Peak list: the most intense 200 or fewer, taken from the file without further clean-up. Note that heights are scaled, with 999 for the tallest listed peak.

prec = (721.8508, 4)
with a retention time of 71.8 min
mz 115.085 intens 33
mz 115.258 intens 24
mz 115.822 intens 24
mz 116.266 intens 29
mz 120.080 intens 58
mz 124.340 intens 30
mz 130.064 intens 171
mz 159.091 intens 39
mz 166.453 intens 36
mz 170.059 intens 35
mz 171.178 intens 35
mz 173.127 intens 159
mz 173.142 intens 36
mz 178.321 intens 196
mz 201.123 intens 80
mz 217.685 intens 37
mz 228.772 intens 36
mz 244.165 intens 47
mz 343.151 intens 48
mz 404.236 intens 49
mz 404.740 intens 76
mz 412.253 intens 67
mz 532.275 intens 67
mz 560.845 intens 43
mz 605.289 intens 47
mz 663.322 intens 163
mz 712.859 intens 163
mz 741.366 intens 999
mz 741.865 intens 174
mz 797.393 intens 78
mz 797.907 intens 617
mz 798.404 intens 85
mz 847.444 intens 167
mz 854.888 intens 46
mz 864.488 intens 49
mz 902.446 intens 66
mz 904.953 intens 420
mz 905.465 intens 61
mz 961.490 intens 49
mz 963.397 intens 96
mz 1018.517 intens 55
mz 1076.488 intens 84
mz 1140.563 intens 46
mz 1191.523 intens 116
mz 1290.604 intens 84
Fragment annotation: 120.080 immonium F, 173.127 a2, 201.123 b2, 532.275 y15+++, 605.289 b5, 663.322 y12++, 712.859 y13++, 741.366 y14++, 741.865 y14++ iso1, 797.907 y15++, 798.404 y15++ iso1, 847.444 y16++, 902.446 y8, 904.953 y17++, 961.490 y18++, 963.397 b8, 1018.517 y19++, 1076.488 b9, 1140.563 y21++, 1191.523 b10, 1290.604 b11
Match: SIFEQDENIDVIGVTQGHGFEGVTHR (fairly high, 90%)
Modified residues: none
Formula: C125H190N36O43
Precursor error: -1.6 ppm
Share of listed intensity explained: 74%
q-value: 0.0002
Precursor neutral mass: 2883.374 Da
Specificity: one end was not made by the enzyme

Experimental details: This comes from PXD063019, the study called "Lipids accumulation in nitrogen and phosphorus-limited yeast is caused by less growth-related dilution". Species listed for the study: Yarrowia lipolytica and Rhodotorula toruloides. Experimental condition: strain: IFO0880; material: cells; method: label-free data-dependent acquisition, Orbitrap Fusion Lumos. The sample was digested using trypsin. The fragments were produced by HCD.